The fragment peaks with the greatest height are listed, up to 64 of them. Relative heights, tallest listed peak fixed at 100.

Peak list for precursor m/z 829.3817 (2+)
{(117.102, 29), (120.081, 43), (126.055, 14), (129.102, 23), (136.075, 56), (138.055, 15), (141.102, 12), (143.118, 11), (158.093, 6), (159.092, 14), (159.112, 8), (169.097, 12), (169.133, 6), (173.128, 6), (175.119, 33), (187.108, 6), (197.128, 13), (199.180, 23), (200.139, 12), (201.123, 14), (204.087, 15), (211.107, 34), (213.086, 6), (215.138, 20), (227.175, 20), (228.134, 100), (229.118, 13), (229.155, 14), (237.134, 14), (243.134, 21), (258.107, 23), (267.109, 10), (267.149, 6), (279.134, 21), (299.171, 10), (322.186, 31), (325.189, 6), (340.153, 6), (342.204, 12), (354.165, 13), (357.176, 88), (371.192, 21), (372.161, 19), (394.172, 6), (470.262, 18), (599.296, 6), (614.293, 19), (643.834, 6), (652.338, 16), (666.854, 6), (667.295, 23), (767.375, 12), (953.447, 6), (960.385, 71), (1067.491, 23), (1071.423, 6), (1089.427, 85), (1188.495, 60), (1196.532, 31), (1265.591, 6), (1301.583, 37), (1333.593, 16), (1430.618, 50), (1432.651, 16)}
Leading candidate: VQELVEGC[Carbamidomethyl]EYEFR
Certainty: firm, 99%
Runners-up: nothing close
Chemical formula: C72H108N18O25S | Error: +2.1 ppm | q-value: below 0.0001 | Protein: Titin isoform X1 (ttn.1, A0AC58GHJ4) | Residues: 11352-11364 | Taxon: Danio rerio
Labelled peaks:
120.081,F immonium
136.075,Y immonium
158.093,y1-NH3+
175.119,y1+
200.139,a2+
201.123,internal VE-CO
211.107,b2-NH3+
215.138,internal EL-CO
228.134,b2+
229.118,internal VE
243.134,internal EL
258.107,internal QE
322.186,y2+
340.153,b3-NH3+
342.204,internal ELV
357.176,b3+
371.192,internal QEL
470.262,b4+
614.293,y4+
960.385,y7+
1071.423,y8-H2O+
1089.427,y8+
1188.495,y9+
1301.583,y10+
1430.618,y11+
Looks chimeric with: IIVHENWDSYNIR/2 at m/z 829.92, with b2+ 227.175, y5+ 652.338, y7+ 953.447, y8+ 1067.491, y9+ 1196.532, y10+ 1333.593, y11+ 1432.651

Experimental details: Sample: Danio rerio. Larvae lysed, TCA/acetone precipitation, urea, DTT reduction, iodoacetamide alkylation, trypsin digestion, C18 ZipTip cleanup; Easy-nLC II nanoLC on C18 column coupled to Q Exactive, data-dependent top17, 140 min gradient. Conditions of this sample: material: whole larvae; time: 6 days post fertilization. The digest was prepared with trypsin. The mass spectrometer was Q Exactive.